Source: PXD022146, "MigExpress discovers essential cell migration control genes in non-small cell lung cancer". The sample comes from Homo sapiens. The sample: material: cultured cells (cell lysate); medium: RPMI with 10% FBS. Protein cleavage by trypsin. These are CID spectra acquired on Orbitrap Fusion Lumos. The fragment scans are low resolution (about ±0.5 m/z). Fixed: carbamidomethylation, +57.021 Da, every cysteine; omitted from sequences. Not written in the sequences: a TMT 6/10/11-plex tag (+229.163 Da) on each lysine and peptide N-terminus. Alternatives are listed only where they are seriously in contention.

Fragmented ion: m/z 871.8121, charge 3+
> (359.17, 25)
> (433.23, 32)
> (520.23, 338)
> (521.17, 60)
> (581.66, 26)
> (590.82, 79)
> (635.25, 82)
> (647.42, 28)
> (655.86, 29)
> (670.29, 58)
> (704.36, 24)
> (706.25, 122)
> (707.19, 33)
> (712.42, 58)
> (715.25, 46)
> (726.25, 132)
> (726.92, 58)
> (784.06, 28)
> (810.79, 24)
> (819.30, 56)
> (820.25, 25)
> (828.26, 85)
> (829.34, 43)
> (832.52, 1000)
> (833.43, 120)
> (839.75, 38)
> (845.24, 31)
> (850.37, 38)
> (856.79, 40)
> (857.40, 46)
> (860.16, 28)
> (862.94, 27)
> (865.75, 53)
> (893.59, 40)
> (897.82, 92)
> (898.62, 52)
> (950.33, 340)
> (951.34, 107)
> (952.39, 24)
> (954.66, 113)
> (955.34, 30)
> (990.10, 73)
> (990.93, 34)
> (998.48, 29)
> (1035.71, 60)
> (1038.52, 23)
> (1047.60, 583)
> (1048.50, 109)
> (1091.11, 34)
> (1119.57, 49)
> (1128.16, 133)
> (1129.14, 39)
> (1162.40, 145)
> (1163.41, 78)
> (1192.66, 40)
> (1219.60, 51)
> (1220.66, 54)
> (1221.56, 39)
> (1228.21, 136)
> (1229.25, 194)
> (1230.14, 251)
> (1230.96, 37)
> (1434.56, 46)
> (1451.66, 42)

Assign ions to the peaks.
y2	433.23
y3	520.23
y4	635.25
y5	706.25
y6	819.30
y7	950.33
y9	1162.40
y15(2+)	893.59
y20(2+)	1128.16
b5	715.25
b6	828.26
b12	1451.66
b12(2+)	726.25
b14(2+)	832.52
b15(2+)	897.82
b16(2+)	954.66
b17(2+)	990.10
b18(2+)	1047.60
y3 M+1	521.17
y5 M+1	707.19
y6 M+1	820.25
b6 M+1	829.34
y7 M+1	951.34

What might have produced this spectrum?
EGQGNLPVRGTIPDMIADSGK
Certainty: 0.99
Next best: none